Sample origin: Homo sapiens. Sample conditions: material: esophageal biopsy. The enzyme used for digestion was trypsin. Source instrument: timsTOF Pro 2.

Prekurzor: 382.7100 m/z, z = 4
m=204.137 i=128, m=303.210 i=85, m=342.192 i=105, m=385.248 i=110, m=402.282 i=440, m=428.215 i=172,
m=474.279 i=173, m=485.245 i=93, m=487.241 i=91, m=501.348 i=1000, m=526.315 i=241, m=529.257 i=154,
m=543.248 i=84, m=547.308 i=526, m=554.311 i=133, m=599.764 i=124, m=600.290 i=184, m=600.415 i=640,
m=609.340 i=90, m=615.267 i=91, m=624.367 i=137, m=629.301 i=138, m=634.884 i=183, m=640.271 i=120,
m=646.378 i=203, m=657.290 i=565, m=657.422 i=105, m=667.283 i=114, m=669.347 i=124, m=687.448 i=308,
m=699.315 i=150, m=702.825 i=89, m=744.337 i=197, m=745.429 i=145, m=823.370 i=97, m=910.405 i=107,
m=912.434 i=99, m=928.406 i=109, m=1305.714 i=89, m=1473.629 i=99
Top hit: SGDDVRNPSVVVKR
Probability correct: 0.99
Formula: C63H110N22O22 | Calculated mass: 1526.8165 Da | Precursor error: -3.7 ppm | Intensity explained: 43% | Protein's organism: Homo sapiens | Observed mass: 1526.811 Da
Fragment assignments: y2 = 303.210, y3 = 402.282, y4 = 501.348, y5 = 600.415, y6 = 687.448, y10 3+ = 385.248, y11 2+ = 634.884, b7 = 744.337, b9 = 928.406, b8-H2O = 823.370, b9-H2O = 910.405, int(DVRN) = 485.245